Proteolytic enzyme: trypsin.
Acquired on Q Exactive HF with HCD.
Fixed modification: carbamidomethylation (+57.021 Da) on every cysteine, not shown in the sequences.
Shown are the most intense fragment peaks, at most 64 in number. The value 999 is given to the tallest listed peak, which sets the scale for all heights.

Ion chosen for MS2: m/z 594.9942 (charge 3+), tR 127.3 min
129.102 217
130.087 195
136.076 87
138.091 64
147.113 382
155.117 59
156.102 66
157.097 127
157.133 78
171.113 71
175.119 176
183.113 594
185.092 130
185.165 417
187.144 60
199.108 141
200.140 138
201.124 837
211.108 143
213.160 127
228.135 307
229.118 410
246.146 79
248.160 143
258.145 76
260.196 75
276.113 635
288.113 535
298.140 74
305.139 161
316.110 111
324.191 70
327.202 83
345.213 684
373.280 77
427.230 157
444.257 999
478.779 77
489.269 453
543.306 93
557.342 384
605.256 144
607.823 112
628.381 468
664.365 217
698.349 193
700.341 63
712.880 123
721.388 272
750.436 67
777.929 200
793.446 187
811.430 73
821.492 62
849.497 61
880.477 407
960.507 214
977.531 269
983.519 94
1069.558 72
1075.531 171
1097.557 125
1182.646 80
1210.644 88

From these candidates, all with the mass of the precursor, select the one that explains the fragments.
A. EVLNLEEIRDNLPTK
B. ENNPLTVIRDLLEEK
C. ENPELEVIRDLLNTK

A

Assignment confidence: near certain, 99%
Matched peaks: 129.102: y1-H2O | 130.087: y1-NH3 | 147.113: y1 | 201.124: a2 | 211.108: b2-H2O | 229.118: b2 | 248.160: y2 | 324.191: b3-H2O | 327.202: y3-H2O | 345.213: y3 | 478.779: y8++ | 543.306: y9++ | 607.823: y10++ | 664.365: y11++ | 712.880: y12-NH3++ | 721.388: y12++ | 777.929: y13++